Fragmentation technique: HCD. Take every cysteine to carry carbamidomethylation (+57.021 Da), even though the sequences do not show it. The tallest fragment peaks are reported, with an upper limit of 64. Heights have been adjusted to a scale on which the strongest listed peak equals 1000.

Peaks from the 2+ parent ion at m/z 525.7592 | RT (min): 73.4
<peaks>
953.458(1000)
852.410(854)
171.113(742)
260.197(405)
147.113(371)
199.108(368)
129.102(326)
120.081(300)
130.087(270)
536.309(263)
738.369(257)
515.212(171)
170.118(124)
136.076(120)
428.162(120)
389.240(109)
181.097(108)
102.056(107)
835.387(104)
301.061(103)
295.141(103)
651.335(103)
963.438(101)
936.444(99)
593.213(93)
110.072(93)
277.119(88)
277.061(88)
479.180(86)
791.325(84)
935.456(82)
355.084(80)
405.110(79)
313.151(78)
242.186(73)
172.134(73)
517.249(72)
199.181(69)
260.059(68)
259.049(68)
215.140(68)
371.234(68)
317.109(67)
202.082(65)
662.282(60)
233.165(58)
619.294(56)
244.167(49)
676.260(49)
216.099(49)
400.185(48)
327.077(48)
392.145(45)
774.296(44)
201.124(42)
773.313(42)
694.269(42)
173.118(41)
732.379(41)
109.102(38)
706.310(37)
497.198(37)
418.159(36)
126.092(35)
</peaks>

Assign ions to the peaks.
147.11 (y1 +K) | 260.20 (y2 +L) | 389.24 (y3 +E) | 536.31 (y4 +F) | 651.34 (y5 +D) | 738.37 (y6 +S) | 852.41 (y7 +N) | 953.46 (y8 +T) | 199.11 (b2 +PT) | 313.15 (b3 +N) | 400.19 (b4 +S) | 515.21 (b5 +D) | 662.28 (b6 +F) | 791.33 (b7 +E) | 129.10 (y1-H2O) | 130.09 (y1-NH3) | 242.19 (y2-H2O) | 835.39 (y7-NH3) | 935.46 (y8-H2O) | 181.10 (b2-H2O) | 295.14 (b3-H2O) | 497.20 (b5-H2O) | 773.31 (b7-H2O) | 774.30 (b7-NH3) | 171.11 (a2) | 517.25 (p-NH3²⁺) | 202.08 (internal NS) | 216.10 (internal TN) | 277.12 (internal FE) | 317.11 (internal NSD) | 392.15 (internal DFE) | 418.16 (internal TNSD) | 479.18 (internal SDFE) | 102.06 (immonium E) | 120.08 (immonium F)

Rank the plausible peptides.
PTNSDFELK, confident

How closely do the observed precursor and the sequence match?
By calculation the m/z is 525.7587, which means an error of +0.9 ppm.

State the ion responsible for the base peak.
m/z 953.458 is assigned as y8, that is, the last 8 residues (TNSDFELK), charge 1+.